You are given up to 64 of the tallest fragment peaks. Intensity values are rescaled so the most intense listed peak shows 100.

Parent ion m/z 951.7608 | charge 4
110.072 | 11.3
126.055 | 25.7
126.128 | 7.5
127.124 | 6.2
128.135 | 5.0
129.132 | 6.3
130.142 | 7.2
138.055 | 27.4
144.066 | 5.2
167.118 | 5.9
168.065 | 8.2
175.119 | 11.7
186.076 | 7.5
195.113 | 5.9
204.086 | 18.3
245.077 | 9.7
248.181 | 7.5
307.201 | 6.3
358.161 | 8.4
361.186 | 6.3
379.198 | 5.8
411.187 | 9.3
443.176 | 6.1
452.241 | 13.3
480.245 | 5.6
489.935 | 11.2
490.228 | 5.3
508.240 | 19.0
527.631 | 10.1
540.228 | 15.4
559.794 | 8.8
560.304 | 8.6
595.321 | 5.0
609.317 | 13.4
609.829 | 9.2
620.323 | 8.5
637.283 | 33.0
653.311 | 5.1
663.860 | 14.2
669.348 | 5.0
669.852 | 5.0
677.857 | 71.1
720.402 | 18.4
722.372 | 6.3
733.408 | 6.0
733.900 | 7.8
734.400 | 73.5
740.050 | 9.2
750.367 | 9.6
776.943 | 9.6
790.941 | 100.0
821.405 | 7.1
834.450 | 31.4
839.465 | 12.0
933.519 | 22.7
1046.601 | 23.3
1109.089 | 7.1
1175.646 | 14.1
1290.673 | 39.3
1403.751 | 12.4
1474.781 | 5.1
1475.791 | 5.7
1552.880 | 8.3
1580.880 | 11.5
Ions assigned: 110.072 (imm H) | 167.118 (PP-CO internal) | 175.119 (y(1)+) | 195.113 (PP internal) | 245.077 (N(+0.98)E internal) | 358.161 (LN(+0.98)E internal) | 379.198 (PPPS internal) | 411.187 (PPSE internal) | 452.241 (b(12)+++) | 489.935 (b(13)+++) | 508.240 (PPPSE internal) | 527.631 (b(14)+++) | 559.794 (b(10)++) | 609.317 (b(11)++) | 620.323 (y(5)+) | 637.283 (PPPSEE internal) | 669.348 (b(12)-NH3++) | 669.852 (b(12)-NH3++ isotope) | 677.857 (b(12)++) | 733.408 (y(6)+) | 734.400 (b(13)++) | 790.941 (b(14)++) | 834.450 (y(7)+) | 839.465 (b(15)++) | 933.519 (y(8)+) | 1046.601 (y(9)+) | 1109.089 (b(20)++) | 1175.646 (y(10)+) | 1290.673 (y(11)+) | 1403.751 (y(12)+) | 1474.781 (y(13)+) | 1475.791 (y(13)+ isotope) | 1552.880 (a(14)+) | 1580.880 (b(14)+)
Matches:
1) TKSGNTFRPEVHLLPPPSEELALN(+0.98)ELVTLTC(+57.02)LAR (confidence 75%)
2) TKSGNTFRPEVHLLPPPSEELALNELVTLTC(+57.02)LAR selected as M+1 (confidence 20%)
A deamidated peptide is hard to tell from a heavier isotope of the unmodified one.
Neutral mass: 3803.014 Da

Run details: In terms of species, the sample is from Homo sapiens. Sample details: material: induced sputum supernatant. Acquired with HCD fragmentation.